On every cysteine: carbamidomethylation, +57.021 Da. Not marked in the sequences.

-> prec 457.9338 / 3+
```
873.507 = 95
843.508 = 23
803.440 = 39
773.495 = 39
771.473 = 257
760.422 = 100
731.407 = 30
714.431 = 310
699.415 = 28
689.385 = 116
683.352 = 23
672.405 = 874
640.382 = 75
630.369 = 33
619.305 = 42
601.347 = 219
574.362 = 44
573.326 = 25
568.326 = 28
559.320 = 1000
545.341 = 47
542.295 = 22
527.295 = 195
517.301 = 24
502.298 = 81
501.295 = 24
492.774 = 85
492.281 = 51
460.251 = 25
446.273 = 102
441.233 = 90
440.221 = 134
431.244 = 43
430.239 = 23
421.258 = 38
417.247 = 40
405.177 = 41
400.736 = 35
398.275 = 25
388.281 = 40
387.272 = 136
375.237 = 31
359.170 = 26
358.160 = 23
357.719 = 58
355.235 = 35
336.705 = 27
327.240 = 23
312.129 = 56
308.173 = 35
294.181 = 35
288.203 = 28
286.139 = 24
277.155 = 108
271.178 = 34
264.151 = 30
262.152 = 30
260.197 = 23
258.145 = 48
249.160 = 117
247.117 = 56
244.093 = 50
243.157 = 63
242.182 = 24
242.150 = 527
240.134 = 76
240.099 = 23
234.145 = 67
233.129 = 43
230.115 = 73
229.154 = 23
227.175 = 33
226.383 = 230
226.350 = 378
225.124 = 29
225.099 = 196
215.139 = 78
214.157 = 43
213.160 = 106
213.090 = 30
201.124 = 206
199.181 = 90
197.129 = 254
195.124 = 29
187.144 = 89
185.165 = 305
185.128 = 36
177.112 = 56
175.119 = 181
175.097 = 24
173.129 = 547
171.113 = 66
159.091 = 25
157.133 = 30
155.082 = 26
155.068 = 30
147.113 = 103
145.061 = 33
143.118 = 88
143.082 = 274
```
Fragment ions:
147.113 y1+ +K
574.362 y5+
689.385 y6+ +N(deam)
760.422 y7+ +A
873.507 y8+ +L
501.295 y9++ +Q
145.061 b2+ +GS
258.145 b3+ +I
492.281 y9-H2O++
492.774 y9-NH3++
240.134 b3-H2O+
Leading candidate: GSIIQLAN(deam)GELKK
How sure: 75%
Measured neutral mass: 1370.780 Da

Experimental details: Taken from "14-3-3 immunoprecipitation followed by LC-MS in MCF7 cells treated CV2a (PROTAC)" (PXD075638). Organism: Homo sapiens. The study tests whether a molecular glue-based PROTAC (CV2a), linking a 14-3-3/ERα stabilizer to a VHL ligand, stabilizes the 14-3-3/ERα complex in cells. MCF7 cells were treated with vehicle (DMSO) or 10 µM CV2a for 6 or 24 h, and endogenous 14-3-3 was immunoprecipitated and its interactors were profiled by label-free LC-MS/MS. The sample: strain: MCF7; material: cells; extract: pan-14-3-3 immunoprecipitation. The protease here was trypsin. Fragment spectra were generated by HCD and measured on Orbitrap Exploris 480.